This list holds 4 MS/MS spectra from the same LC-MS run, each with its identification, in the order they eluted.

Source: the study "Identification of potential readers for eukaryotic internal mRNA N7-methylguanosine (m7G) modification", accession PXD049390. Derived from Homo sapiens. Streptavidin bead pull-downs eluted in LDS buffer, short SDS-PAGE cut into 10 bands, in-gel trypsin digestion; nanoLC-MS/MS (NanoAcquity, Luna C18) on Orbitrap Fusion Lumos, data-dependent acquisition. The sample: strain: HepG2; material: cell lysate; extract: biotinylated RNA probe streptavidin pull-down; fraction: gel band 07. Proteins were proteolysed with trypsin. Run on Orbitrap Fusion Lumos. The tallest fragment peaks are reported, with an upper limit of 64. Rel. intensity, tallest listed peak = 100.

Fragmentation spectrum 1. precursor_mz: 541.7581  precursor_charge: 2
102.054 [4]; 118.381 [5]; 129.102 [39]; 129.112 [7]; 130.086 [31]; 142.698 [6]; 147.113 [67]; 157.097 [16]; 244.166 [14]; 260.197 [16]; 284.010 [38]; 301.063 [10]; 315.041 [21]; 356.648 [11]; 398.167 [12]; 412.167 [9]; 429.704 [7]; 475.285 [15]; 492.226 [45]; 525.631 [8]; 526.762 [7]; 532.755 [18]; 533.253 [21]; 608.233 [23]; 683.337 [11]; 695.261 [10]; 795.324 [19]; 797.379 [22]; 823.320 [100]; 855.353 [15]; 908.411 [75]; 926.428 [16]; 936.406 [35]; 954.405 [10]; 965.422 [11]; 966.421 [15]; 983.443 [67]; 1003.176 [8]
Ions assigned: 147.113 = y1, 260.197 = y2, 475.285 = y4, 683.337 = y6, 797.379 = y7, 926.428 = y8, 983.443 = y9, 492.226 = y9++, 157.097 = b2, 608.233 = b6, 695.261 = b7, 823.320 = b8, 936.406 = b9, 130.086 = y1-NH3, 908.411 = y8-H2O, 966.421 = y9-NH3, 129.102 = a2, 795.324 = a8, 532.755 = parent-H2O++, 102.054 = imm. E, 533.253 = parent-H2O++ isotope
First choice: VGENADSQIK and a sodium ion in place of a proton (+21.982 Da), position not fixed by the fragments
Match probability: 90%
Close rivals: nothing close
Protein's organism: Homo sapiens

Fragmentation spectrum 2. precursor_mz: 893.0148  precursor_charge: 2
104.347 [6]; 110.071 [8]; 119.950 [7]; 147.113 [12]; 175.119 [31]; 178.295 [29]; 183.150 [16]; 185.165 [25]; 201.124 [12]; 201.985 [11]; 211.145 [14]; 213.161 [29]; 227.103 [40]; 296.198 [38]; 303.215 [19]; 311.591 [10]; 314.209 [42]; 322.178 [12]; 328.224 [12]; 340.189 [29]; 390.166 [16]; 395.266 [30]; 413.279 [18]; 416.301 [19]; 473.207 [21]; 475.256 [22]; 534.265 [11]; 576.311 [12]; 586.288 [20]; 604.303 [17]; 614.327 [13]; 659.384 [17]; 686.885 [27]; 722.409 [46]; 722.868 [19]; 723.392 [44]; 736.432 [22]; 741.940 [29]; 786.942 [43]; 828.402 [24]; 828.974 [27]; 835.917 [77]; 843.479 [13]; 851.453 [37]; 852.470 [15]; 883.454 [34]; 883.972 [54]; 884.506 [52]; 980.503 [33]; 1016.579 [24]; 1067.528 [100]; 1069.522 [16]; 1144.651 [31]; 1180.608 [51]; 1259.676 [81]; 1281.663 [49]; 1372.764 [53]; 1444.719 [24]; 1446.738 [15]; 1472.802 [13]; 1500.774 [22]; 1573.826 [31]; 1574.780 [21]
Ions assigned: 147.113 = y1, 303.215 = y2, 416.301 = y3, 659.384 = y5, 1016.579 = y8, 1144.651 = y9, 1259.676 = y10, 1372.764 = y11, 686.885 = y11++, 786.942 = y13++, 843.479 = y14++, 213.161 = b2, 314.209 = b3, 413.279 = b4, 296.198 = b3-H2O, 395.266 = b4-H2O, 185.165 = a2, 884.506 = parent-NH3++
First choice: VLTVIN[Deamidated]QTQKENLRK
Match probability: 85%
Close rivals: VLTVINQ[Deamidated]TQKENLRK, 10%
Molecular formula: C77H137N23O25; Protein's organism: Homo sapiens

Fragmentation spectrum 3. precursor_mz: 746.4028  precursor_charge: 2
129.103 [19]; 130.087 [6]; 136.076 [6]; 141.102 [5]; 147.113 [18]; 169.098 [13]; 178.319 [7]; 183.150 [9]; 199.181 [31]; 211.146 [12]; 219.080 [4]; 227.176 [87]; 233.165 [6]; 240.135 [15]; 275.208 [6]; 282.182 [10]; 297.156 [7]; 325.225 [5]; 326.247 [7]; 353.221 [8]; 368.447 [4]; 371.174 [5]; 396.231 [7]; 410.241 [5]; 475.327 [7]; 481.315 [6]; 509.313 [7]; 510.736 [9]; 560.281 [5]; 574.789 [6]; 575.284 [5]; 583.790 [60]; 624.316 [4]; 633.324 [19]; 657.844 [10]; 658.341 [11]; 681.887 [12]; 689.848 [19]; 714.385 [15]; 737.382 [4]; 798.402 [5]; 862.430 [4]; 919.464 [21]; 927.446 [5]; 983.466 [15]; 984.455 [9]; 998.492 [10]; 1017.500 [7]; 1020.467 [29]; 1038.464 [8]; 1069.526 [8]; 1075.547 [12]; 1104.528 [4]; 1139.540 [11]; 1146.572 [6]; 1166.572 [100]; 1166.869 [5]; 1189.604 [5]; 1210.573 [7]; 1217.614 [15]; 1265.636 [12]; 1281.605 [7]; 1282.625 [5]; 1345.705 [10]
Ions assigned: 147.113 = y1, 275.208 = y2, 475.327 = y4, 798.402 = y7, 927.446 = y8, 998.492 = y9, 1069.526 = y10, 1166.572 = y11, 583.790 = y11++, 1265.636 = y12, 633.324 = y12++, 227.176 = b2, 326.247 = b3, 1017.500 = b10, 1104.528 = b11, 1217.614 = b12, 1345.705 = b13, 129.103 = y1-H2O, 130.087 = y1-NH3, 574.789 = y11-H2O++, 575.284 = y11-NH3++, 624.316 = y12-H2O++, 199.181 = a2, 141.102 = int. PA-CO, 169.098 = int. PA, 240.135 = int. PAA
First choice: LLVPAAEGEDSLKK with a sodium ion in place of a proton (+21.982 Da); the site is not settled
Match probability: 90%
Close rivals: nothing close
Protein's organism: Homo sapiens

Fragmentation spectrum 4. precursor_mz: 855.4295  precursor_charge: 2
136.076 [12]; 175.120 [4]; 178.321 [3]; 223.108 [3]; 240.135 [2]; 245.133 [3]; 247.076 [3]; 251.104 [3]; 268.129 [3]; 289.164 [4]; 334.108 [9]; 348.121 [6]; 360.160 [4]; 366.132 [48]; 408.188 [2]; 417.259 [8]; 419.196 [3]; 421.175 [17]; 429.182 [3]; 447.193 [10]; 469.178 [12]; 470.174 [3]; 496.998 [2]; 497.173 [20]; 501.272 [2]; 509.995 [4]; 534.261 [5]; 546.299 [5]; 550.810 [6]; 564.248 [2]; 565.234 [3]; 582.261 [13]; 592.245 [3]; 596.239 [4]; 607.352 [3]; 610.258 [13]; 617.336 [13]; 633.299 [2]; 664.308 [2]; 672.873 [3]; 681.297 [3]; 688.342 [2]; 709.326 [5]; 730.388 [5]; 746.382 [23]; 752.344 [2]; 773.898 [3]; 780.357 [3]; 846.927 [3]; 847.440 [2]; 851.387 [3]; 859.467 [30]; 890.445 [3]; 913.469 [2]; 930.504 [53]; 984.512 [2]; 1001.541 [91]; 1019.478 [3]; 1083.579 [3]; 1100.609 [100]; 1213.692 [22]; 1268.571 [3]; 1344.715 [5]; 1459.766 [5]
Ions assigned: 175.120 = y1, 289.164 = y2, 417.259 = y3, 546.299 = y4, 617.336 = y5, 746.382 = y6, 859.467 = y7, 930.504 = y8, 1001.541 = y9, 501.272 = y9++, 1100.609 = y10, 550.810 = y10++, 1213.692 = y11, 607.352 = y11++, 672.873 = y12++, 1459.766 = y13, 730.388 = y13++, 773.898 = y14++, 251.104 = b2, 366.132 = b3, 497.173 = b4, 610.258 = b5, 709.326 = b6, 780.357 = b7, 913.469 = y8-NH3, 984.512 = y9-NH3, 1083.579 = y10-NH3, 348.121 = b3-H2O, 592.245 = b5-H2O, 223.108 = a2, 469.178 = a4, 582.261 = a5, 846.927 = parent-NH3++, 245.133 = int. MI, 247.076 = int. DM, 334.108 = int. SDM, 360.160 = int. DMI, 447.193 = int. SDMI, 136.076 = imm. Y
First choice: YSDMIVAAIQ[Deamidated]AEKNR
Match probability: 99%
Close rivals: nothing close
Molecular formula: C73H120N20O25S; Protein's organism: Homo sapiens